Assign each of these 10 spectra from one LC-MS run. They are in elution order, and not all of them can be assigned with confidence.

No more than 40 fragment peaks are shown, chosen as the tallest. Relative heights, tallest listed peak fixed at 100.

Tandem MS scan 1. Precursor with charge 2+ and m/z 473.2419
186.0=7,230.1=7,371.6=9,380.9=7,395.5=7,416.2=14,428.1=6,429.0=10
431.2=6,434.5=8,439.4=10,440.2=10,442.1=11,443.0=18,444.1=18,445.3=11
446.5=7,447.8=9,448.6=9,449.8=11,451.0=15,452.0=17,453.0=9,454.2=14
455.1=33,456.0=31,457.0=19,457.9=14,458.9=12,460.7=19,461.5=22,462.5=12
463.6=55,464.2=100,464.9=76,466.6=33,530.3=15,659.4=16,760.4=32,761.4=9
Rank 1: NATEGNAIR [30%]
Marked peaks: {"parent-H2O 2+": 464.2, "b5-H2O": 455.1, "y7": 760.4, "y6": 659.4, "y5": 530.3, "b4": 416.2, "y7 isotope": 761.4, "b2": 186.0, "y7 2+": 380.9}

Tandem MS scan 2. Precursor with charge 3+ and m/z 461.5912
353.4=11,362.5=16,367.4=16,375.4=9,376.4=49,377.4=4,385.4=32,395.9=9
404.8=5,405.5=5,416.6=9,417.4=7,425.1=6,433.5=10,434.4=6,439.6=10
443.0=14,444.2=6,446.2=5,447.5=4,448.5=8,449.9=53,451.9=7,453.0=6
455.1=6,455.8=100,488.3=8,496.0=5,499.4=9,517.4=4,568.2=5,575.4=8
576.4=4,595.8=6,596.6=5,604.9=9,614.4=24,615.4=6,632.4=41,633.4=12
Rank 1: [+229.1629]-IGVN[+0.9840]HGSLAER [98%]
Marked peaks: {"parent-H2O 3+": 455.8, "b5 2+": 376.4, "y6": 632.4, "y7 2+": 385.4, "b4": 614.4, "b5-H2O 2+": 367.4, "y8 2+": 443.0, "y6 isotope": 633.4, "b3": 499.4, "b10 2+": 604.9, "b6-H2O 2+": 395.9, "y3": 375.4, "y4": 488.3, "y5": 575.4, "b4 isotope": 615.4, "b6 2+": 404.8}

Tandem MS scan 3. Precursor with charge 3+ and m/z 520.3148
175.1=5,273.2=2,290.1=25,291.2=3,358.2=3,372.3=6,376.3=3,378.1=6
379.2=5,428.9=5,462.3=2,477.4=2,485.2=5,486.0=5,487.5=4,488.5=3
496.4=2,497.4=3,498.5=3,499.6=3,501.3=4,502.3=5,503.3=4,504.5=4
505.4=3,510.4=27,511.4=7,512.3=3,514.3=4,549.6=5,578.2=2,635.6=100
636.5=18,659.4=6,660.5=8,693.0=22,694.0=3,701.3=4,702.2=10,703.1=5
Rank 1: [+229.1629]-K[+229.1629]GVLIQGN[+0.9840]DR [99%]
Marked peaks: {"b8 2+": 635.6, "y2": 290.1, "b9 2+": 693.0, "y1": 175.1}

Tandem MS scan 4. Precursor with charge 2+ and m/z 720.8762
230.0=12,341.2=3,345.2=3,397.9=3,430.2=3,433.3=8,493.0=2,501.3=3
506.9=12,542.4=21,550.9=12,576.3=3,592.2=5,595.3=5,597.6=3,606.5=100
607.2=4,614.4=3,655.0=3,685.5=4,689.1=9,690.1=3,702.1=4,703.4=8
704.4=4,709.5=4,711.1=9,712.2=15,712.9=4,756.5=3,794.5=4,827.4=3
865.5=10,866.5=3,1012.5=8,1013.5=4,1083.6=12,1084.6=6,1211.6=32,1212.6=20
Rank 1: [+229.1629]-DIHQAAFAQPN [99%]
Marked peaks: {"b9 2+": 606.5, "b9": 1211.6, "b8 2+": 542.4, "b9 isotope": 1212.6, "b8": 1083.6, "b7 2+": 506.9, "y2": 230.0, "b6": 865.5, "b7": 1012.5, "b6 2+": 433.3, "b8 isotope": 1084.6, "b3": 595.3, "b7 isotope": 1013.5, "b5": 794.5, "y5": 576.3, "b1": 345.2, "b6 isotope": 866.5, "y3-NH3": 341.2, "a2": 430.2}

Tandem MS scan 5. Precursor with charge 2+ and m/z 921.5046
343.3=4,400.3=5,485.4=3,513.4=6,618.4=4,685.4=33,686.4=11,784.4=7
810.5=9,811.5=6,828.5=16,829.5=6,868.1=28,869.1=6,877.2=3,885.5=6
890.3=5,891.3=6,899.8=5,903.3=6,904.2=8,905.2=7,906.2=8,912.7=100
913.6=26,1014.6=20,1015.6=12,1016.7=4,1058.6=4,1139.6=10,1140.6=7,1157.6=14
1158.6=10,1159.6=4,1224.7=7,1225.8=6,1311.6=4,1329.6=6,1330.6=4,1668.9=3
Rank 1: [+229.1629]-LGIGDVTEPLP[+15.9949]VAC[+57.0215]R [70%]
Marked peaks: {"parent-H2O 2+": 912.7, "b5": 685.4, "b8": 1014.6, "y7": 828.5, "y10": 1157.6, "b8 isotope": 1015.6, "b5 isotope": 686.4, "y10-H2O": 1139.6, "y10 isotope": 1158.6, "y7-H2O": 810.5, "b10": 1224.7, "b6": 784.4, "y7 isotope": 829.5, "b7": 885.5, "b3": 513.4, "b10 isotope": 1225.8, "y12": 1329.6, "b2": 400.3, "y12-H2O": 1311.6, "b1": 343.3, "y9": 1058.6, "y12 isotope": 1330.6, "y5": 618.4, "a3": 485.4}

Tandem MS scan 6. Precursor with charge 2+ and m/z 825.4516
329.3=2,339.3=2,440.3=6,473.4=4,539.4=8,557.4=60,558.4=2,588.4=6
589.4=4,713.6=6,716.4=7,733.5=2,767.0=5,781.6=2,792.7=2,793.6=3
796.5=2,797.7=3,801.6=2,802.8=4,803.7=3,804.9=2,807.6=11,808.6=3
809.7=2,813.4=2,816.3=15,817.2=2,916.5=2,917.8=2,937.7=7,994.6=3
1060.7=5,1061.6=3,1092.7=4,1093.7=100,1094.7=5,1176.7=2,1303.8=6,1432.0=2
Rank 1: [+229.1629]-ETYNSLGVPIGATV [85%]
Marked peaks: {"b8": 1093.7, "y6": 557.4, "parent-H2O 2+": 816.3, "b5-NH3": 807.6, "y6-H2O": 539.4, "b6": 937.7, "b10": 1303.8, "y8": 713.6, "b8 isotope": 1094.7, "b7": 994.6, "y6 isotope": 558.4, "y4-H2O": 329.3}

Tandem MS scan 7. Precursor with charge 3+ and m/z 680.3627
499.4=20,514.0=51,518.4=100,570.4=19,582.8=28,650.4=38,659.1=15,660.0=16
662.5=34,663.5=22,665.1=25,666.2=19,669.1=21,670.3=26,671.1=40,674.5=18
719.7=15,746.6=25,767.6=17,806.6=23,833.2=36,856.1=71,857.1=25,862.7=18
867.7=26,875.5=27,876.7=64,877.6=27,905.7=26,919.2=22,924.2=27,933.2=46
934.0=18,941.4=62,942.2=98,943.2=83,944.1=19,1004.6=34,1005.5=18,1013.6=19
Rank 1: [+229.1629]-VVAAQSLDELC[+57.0215]INSIR + a sodium ion in place of a proton (+21.982 Da) (site open) [40%]
Marked peaks: {"b8 2+": 518.4, "y15 2+": 856.1, "b14 2+": 876.7, "b15 2+": 933.2, "y11 2+": 671.1, "b13 2+": 833.2, "y8": 1004.6, "b9 2+": 582.8, "b15-H2O 2+": 924.2, "y7": 875.5, "b14-H2O 2+": 867.7, "y14 2+": 806.6, "b3": 499.4, "b4": 570.4, "y8 isotope": 1005.5, "parent-H2O 3+": 674.5, "b11 2+": 719.7}

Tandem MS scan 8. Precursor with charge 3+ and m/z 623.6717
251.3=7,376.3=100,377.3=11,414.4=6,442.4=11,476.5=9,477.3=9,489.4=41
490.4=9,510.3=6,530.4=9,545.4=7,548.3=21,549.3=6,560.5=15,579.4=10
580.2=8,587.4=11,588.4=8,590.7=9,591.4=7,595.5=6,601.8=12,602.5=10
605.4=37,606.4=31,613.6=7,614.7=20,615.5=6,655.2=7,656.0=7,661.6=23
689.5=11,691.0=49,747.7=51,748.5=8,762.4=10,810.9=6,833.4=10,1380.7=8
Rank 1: TFDLAPSWYVEALK[+229.1629] [99%]
Marked peaks: {"y1": 376.3, "b13 2+": 747.7, "b12 2+": 691.0, "y2": 489.4, "y9 2+": 661.6, "b5": 548.3, "y3": 560.5, "y1 isotope": 377.3, "y4": 689.5, "b10 2+": 590.7, "y2 isotope": 490.4, "b4": 477.3, "b5-H2O": 530.4, "y6 2+": 476.5, "b12": 1380.7, "b11 2+": 655.2, "b5 isotope": 549.3, "y12 2+": 810.9}

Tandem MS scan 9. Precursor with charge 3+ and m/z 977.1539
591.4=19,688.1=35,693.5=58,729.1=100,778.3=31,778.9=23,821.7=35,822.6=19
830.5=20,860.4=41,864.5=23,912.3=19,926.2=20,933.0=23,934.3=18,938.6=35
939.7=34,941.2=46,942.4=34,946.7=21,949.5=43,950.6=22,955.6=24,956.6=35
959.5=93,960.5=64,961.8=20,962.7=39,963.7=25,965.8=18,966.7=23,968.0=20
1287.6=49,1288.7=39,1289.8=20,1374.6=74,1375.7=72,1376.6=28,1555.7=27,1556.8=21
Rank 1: [+229.1629]-TM[+15.9949]LSFITC[+57.0215]DAAVSPQLWQEMLSR [60%]
Marked peaks: {"b11 2+": 729.1, "y11": 1374.6, "y11 isotope": 1375.7, "y10": 1287.6, "y7": 949.5, "y10 isotope": 1288.7, "y11 2+": 688.1, "b13 2+": 821.7, "b6": 938.6, "b12 2+": 778.3, "b12": 1555.7, "y7 isotope": 950.6, "b12 isotope": 1556.8, "b3": 591.4, "b15 2+": 934.3}

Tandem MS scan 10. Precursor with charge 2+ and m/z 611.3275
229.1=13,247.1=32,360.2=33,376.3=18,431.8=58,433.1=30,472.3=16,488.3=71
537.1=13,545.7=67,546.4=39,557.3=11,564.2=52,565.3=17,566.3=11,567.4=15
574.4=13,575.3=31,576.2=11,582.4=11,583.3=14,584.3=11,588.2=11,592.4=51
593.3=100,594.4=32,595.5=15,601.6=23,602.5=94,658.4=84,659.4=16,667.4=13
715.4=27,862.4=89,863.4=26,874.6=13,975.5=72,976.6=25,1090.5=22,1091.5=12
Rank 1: [+229.1629]-NAGWGFLDL [99%]
Marked peaks: {"parent-H2O 2+": 602.5, "b6": 862.4, "b4": 658.4, "b7": 975.5, "y5": 564.2, "y3": 360.2, "y2": 247.1, "b5": 715.4, "b6 isotope": 863.4, "b7 isotope": 976.6, "b8": 1090.5, "y5 isotope": 565.3, "b4 isotope": 659.4, "b3": 472.3, "y2-H2O": 229.1, "b8 isotope": 1091.5}

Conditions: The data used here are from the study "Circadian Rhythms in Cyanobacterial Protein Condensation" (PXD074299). Taxon: Synechococcus elongatus PCC 7942 = FACHB-805. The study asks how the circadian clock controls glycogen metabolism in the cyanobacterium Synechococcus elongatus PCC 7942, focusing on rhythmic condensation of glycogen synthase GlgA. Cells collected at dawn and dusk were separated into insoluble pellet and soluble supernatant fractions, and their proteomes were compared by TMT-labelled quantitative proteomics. Pellet and supernatant proteins chloroform-methanol extracted, trypsin digested, TMT labelled and fractionated; nano C18 Reprosil column, 180 min ACN gradient, Orbitrap Fusion Lumos DDA top20 HCD. Recorded for this sample: strain: PCC 7942; time: dawn; extract: soluble supernatant fraction. Proteins were subjected to digestion with trypsin. Recorded with CID fragmentation (instrument: Orbitrap Fusion Lumos). Fragments were measured at unit resolution, so match them within 0.5 m/z.